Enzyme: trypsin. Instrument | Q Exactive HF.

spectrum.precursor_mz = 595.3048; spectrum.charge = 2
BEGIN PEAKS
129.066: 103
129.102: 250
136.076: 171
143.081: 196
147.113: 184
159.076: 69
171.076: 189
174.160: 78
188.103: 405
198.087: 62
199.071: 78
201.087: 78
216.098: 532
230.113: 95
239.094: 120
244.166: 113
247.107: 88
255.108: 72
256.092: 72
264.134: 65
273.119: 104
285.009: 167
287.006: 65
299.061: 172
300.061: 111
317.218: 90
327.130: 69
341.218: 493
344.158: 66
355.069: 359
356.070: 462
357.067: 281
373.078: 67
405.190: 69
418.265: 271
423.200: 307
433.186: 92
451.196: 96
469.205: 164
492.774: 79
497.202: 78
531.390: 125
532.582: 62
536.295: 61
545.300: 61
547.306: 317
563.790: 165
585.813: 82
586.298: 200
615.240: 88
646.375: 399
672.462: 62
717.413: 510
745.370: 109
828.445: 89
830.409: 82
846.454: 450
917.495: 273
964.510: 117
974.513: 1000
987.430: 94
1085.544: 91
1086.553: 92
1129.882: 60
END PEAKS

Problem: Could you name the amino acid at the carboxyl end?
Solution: The residue is lysine (K).

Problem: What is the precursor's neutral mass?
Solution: First m/z − 1.00728, then × 2: 1188.595 Da.

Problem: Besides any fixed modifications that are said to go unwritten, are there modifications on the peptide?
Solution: No, none.

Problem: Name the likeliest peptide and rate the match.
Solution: NTGAEAVETGLK
Certainty: firm

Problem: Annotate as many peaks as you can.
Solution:
ion	m/z
y10	974.513
b2	216.098
y7	717.413
y8	846.454
a2	188.103
y6	646.375
y5	547.306
y9	917.495
y4	418.265
y1-H2O	129.102
p-H2O^2	586.298
y1	147.113
b3	273.119
int GA	129.066
int TGA	230.113
y3	317.218
y8-H2O	828.445
b2-NH3	199.071
int AE	201.087
b3-H2O	255.108
b3-NH3	256.092
b4-NH3	327.130
int TG	159.076
b4	344.158
b2-H2O	198.087

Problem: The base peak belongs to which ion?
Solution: The peak at m/z 974.513 is y10: the last 10 residues (GAEAVETGLK), charge 1+.

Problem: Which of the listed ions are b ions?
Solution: b2, b3 and b4.

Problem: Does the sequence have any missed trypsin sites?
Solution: It has none.

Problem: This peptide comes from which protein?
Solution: Ornithine aminotransferase (CAR2, A0A1D8PL14), residues 111 to 122.